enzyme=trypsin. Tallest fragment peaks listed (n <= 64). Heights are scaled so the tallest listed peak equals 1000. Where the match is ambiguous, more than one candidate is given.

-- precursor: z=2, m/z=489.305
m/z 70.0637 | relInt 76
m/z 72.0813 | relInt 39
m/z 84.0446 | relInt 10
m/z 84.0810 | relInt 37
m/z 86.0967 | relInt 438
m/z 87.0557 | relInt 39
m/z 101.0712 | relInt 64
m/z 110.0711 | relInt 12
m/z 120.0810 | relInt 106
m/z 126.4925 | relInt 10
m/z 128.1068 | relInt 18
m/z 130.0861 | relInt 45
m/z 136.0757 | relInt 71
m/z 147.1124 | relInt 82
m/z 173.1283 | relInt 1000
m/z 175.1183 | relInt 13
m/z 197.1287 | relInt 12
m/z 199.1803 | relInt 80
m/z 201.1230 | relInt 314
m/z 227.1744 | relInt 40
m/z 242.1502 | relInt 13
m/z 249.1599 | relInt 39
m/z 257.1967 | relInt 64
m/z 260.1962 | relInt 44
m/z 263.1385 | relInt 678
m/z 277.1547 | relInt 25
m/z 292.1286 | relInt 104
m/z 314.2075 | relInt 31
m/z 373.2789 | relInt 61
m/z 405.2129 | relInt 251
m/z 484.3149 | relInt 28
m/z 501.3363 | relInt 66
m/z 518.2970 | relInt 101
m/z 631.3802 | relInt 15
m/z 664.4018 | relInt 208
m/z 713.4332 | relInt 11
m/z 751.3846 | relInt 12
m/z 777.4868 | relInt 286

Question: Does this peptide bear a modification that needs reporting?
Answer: The answer is no.

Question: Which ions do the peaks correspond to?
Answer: y1 147.1124, y2 260.1962, y3 373.2789, y4 501.3363, y5 664.4018, y6 777.4868, b2 201.1230, b3 314.2075, y1-NH3 130.0861, y4-NH3 484.3149, a2 173.1283, internal LL-CO 199.1803, internal LL 227.1744, internal QL 242.1502, internal LY-CO 249.1599, internal LY 277.1547, internal YQ 292.1286, internal LYQ 405.2129, internal LLYQ 518.2970, immonium Q-NH3 84.0446, immonium K-NH3 84.0810, immonium L/I 86.0967, immonium Q 101.0712, immonium Y 136.0757

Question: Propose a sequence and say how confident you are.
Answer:
#1 SLLYQLIK (99%)

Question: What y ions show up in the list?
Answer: y1, y2, y3, y4, y5 and y6.

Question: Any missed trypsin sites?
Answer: Missed sites: 0.